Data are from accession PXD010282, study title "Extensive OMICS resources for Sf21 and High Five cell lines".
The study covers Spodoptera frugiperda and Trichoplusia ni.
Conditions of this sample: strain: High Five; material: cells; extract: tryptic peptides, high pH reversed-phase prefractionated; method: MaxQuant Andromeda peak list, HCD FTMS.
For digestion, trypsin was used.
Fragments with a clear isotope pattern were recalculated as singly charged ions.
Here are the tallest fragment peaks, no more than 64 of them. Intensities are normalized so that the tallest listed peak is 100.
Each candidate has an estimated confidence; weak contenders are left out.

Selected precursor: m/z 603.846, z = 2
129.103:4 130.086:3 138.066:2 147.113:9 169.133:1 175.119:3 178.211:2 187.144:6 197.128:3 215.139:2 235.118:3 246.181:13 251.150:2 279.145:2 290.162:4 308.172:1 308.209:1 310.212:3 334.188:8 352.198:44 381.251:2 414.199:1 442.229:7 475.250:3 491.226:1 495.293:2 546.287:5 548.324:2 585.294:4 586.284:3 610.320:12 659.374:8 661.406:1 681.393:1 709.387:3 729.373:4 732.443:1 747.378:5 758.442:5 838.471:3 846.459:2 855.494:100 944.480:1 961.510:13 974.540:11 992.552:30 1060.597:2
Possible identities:
#1 TLHPVLANDVK | secure
Monoisotopic mass: 1205.6768 Da | Backbone bonds with an ion: 8 of 10 | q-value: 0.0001 | Observed mass: 1205.677 Da | Residues the ladder does not order: T1-L2, N8-D9
Explained peaks:
129.103	y(1)-18
130.086	y(1)-17
147.113	y(1)
187.144	a(2)
197.128	b(2)-18
215.139	b(2)
235.118	int(HP)
246.181	y(2)
251.150	int(LH)
310.212	int(PVL)
334.188	b(3)-18
352.198	b(3)
381.251	int(PVLA)
414.199	int(LAND)
475.250	y(4)
495.293	int(PVLAN)
546.287	y(5)
548.324	b(5)
610.320	int(PVLAND)
659.374	y(6)
661.406	b(6)
732.443	b(7)
758.442	y(7)
838.471	y(8)-17
855.494	y(8)
944.480	b(9)-17
961.510	b(9)
974.540	y(9)-18
992.552	y(9)